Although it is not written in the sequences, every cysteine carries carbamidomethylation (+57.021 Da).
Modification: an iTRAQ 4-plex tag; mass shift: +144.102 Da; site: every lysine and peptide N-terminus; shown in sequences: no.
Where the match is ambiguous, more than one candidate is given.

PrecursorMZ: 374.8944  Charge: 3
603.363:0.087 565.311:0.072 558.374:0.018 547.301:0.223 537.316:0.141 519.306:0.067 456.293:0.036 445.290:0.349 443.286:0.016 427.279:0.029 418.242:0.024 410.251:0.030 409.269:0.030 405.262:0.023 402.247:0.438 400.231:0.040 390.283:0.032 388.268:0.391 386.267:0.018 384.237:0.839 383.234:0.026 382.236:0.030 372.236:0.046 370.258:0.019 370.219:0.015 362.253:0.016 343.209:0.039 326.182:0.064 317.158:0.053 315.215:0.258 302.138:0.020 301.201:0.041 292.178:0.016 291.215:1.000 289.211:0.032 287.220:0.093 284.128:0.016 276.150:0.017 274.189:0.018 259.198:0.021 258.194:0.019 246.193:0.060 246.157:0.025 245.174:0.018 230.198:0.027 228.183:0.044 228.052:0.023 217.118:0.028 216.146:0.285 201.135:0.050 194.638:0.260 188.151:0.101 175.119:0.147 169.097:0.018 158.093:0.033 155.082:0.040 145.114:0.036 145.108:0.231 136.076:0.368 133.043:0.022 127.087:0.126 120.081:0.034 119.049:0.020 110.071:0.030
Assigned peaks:
GP-CO internal	127.087
Y immonium	136.076
tag ion	145.108
GP internal	155.082
a1	188.151
y2++	194.638
b1	216.146
y1-NH3	274.189
a2	287.220
y1	291.215
b2	315.215
y2-H2O	370.258
b3-H2O	384.237
y2	388.268
b3	402.247
y3-H2O	427.279
y3	445.290
a4	537.316
b4-H2O	547.301
y4	558.374
b4	565.311
Call: AVSYLGPK 90%
PTMs: only the fixed ones; Calculated mass: 1121.6688 Da; Error: -6.6 ppm; Bond coverage: 7 of 7; Source protein: Copper transport protein ATOX1 (Atox1, O08997); Taxon: Mus musculus; Residues the ladder does not order: none

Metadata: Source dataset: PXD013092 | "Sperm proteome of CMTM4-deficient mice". In terms of species, the sample is from Mus musculus. Sample conditions: material: sperm; itraq mix: Cmtm4 knockout and wild type. The proteins had been digested by trypsin. The instrument was Q Exactive.